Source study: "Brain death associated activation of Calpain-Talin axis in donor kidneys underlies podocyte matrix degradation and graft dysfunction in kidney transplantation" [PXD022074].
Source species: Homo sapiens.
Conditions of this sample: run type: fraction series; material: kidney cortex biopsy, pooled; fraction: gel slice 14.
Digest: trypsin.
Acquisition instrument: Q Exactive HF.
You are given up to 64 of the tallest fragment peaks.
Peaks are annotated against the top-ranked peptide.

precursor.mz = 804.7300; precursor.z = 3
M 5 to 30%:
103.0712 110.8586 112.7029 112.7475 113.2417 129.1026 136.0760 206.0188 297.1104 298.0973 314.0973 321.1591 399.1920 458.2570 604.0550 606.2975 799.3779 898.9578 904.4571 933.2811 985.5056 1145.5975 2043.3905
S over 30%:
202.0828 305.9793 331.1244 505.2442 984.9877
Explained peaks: {"y2 +C(pam)K": 321.1591, "y4 +PS": 505.2442, "y5 +T": 606.2975, "y8 +GLQ": 904.4571, "y10 +LQ": 1145.5975, "y16^2+": 898.9578, "y18^2+ +GD": 984.9877, "b2 +SN": 202.0828, "b3 +E": 331.1244, "y1-18": 129.1026, "b3-17": 314.0973, "int HC(cam)": 298.0973}
Hits: {"SNELGDVGVHC(cam)VLQGLQTPSC(pam)K": "40%"}